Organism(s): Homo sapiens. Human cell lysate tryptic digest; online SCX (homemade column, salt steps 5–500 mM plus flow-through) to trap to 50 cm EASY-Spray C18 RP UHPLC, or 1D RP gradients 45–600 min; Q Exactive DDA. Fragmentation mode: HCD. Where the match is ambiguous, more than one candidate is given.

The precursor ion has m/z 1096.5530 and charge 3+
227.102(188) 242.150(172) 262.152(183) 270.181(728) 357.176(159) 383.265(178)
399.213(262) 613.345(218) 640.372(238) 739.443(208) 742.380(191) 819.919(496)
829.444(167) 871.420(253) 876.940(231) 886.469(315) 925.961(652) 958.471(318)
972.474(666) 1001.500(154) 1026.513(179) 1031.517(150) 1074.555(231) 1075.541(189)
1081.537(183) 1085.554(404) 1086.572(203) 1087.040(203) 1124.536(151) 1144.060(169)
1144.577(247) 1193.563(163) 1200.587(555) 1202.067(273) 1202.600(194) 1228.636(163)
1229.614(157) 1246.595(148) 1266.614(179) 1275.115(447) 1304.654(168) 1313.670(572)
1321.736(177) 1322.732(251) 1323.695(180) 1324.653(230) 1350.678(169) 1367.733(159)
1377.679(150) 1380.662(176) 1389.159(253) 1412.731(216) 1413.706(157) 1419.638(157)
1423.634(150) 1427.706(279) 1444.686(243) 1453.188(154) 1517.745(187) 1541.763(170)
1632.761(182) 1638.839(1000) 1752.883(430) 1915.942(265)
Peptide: GLVIQQ(deam)VFDNGSIYNPEVLDITEETLHSR
Posterior probability: 0.85
Alternative assignments: GLVIQ(deam)QVFDNGSIYNPEVLDITEETLHSR (prob. 0.15)
The peaks do not settle the modification site.
Mods: deamidation on Q6
Calculated mass: 3286.6358 Da
Organism: Homo sapiens
Neutral mass: 3286.637 Da
Annotation for the first candidate: 1638.839 -> y14 | 270.181 -> b3 | 972.474 -> y8 | 1313.670 -> y11 | 1200.587 -> y10 | 819.919 -> y14++ | 1275.115 -> y22++ | 1752.883 -> y15 | 1085.554 -> y9 | 958.471 -> y16++ | 1915.942 -> y16 | 399.213 -> y3 | 1389.159 -> y24++ | 871.420 -> y7 | 1444.686 -> y25-NH3++ | 640.372 -> b6 | 876.940 -> y15++ | 1324.653 -> y23++ | 613.345 -> y5 | 1412.731 -> y12 | 739.443 -> b7 | 1087.040 -> y19++ | 742.380 -> y6 | 227.102 -> int(PE) | 1517.745 -> b14-H2O | 262.152 -> y2 | 1632.761 -> b15-NH3 | 1266.614 -> y22-NH3++ | 383.265 -> b4 | 1380.662 -> y24-NH3++ | 242.150 -> int(IQ) | 1541.763 -> y13 | 1144.060 -> y20++ | 357.176 -> int(QQ(deam)V) | 1453.188 -> y25++